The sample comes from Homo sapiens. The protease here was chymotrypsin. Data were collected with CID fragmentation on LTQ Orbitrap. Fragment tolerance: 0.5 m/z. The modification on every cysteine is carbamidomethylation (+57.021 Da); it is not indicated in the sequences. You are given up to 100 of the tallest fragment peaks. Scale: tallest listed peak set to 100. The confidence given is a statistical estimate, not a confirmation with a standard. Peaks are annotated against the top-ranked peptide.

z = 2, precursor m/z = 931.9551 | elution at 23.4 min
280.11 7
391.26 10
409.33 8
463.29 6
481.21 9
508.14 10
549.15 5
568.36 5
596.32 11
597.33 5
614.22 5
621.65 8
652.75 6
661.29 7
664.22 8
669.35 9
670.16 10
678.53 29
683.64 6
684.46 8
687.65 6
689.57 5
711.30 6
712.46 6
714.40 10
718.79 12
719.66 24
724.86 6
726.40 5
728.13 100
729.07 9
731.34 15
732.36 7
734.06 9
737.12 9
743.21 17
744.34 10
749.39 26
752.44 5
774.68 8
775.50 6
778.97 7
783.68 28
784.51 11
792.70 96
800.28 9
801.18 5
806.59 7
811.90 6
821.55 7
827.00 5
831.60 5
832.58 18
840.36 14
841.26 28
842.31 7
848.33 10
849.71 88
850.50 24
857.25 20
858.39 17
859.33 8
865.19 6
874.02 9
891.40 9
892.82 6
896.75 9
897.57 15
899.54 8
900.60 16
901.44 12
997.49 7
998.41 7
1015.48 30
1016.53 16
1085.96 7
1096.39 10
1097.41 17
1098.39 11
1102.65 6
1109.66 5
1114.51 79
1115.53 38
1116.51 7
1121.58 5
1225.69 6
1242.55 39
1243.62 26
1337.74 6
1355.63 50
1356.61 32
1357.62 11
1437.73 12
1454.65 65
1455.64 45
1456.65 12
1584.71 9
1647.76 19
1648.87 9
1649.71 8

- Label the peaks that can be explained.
  - 280.11: y2 +NF
- 508.14: y4 +VE
- 749.39: y6 +QL
- 848.33: y7 +V
- 1647.76: y14
- 481.21: b4
- 596.32: b5 +D
- 743.21: b6 +F
- 857.25: b7 +N
- 1015.48: b9 +SA
- 1114.51: b10 +V
- 1242.55: b11 +Q
- 1355.63: b12 +L
- 678.53: b12 2+
- 1454.65: b13 +V
- 728.13: b13 2+
- 792.70: b14 2+ +E
- 849.71: b15 2+ +N
- 731.34: y6-H2O
- 1102.65: y10-H2O
- 463.29: b4-H2O
- 726.40: b6-NH3
- 840.36: b7-NH3
- 997.49: b9-H2O
- 1097.41: b10-NH3
- 1337.74: b12-H2O
- 1437.73: b13-NH3
- 568.36: a5
- 597.33: b5 isotope
- 744.34: b6 isotope
- 1016.53: b9 isotope
- 1098.39: b10-NH3 isotope
- 1115.53: b10 isotope
- 1243.62: b11 isotope
- 1356.61: b12 isotope
- 1455.64: b13 isotope
- 1648.87: y14 isotope

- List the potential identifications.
  SKHQDFNSAVQLVENF - confident

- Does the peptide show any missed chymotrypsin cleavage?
  The enzyme failed to cut after F6 and L12, giving a count of 2.